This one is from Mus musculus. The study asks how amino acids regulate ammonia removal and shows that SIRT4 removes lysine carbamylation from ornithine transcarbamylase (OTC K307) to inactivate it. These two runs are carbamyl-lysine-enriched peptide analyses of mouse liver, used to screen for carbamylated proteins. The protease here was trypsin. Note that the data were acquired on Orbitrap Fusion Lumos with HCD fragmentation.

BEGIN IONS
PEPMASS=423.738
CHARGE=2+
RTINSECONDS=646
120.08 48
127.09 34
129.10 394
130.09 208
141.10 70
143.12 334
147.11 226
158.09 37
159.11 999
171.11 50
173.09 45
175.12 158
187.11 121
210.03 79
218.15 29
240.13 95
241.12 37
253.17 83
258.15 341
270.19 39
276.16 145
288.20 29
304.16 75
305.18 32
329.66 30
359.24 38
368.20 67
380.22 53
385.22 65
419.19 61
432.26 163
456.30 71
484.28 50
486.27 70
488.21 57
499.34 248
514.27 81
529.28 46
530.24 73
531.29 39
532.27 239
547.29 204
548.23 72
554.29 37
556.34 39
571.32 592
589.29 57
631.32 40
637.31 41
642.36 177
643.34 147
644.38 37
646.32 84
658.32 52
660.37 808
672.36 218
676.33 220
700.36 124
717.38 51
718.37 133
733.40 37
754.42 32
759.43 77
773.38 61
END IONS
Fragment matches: 147.11 = y1 +K, 276.16 = y2 +E, 547.29 = y4 +RD, 660.37 = y5 +L, 759.43 = y6 +V, 380.22 = y6^2, 187.11 = b2 +SV, 456.30 = b4 +LR, 571.32 = b5 +D, 700.36 = b6 +E, 129.10 = y1-18, 130.09 = y1-17, 258.15 = y2-18, 529.28 = y4-18, 642.36 = y5-18, 643.34 = y5-17, 554.29 = b5-17, 159.11 = a2, 270.19 = int LR, 385.22 = int LRD
Possible sequences:
1. SVLRDEK | very high, 99%
Share of listed intensity explained: 57%; Bond coverage: 6 of 6; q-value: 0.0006; Order taken from the database: none